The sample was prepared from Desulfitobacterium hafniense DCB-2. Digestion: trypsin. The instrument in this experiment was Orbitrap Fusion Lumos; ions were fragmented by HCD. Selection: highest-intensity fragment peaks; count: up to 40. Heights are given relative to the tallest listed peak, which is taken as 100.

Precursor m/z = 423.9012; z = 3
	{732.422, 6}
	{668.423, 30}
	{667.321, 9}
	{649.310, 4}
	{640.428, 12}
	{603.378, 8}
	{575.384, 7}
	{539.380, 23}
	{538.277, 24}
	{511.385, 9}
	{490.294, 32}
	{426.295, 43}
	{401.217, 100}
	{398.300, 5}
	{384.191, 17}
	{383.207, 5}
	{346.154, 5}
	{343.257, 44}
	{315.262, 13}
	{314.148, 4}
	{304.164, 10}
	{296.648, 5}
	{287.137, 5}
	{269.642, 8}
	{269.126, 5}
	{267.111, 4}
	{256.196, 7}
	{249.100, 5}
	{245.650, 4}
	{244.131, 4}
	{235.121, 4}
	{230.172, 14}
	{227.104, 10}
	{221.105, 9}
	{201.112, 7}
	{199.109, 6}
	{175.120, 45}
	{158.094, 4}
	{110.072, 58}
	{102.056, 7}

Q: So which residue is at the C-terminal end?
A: Arginine, written R.

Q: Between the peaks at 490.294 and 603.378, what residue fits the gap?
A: The distance between the peaks is 113.084, which fits the residue mass of leucine or isoleucine (L/I), 113.084.

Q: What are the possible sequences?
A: (+229.16)-LM(+15.99)IEHPER
Assignment confidence: 99%

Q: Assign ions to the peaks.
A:
y1: 175.120
y2: 304.164
y3: 401.217
y3^2+: 201.112
y4: 538.277
y4^2+: 269.642
y5: 667.321
b1: 343.257
b2: 490.294
b3: 603.378
b4: 732.422
y1-17: 158.094
y2-17: 287.137
y3-18: 383.207
y3-17: 384.191
y5-18: 649.310
b2-64: 426.295
b3-64: 539.380
b4-64: 668.423
a1: 315.262
a3: 575.384
int PE-28: 199.109
int PE: 227.104
int HP: 235.121
int EH-18: 249.100
int EH: 267.111
immonium E: 102.056
immonium H: 110.072
intact tag: 230.172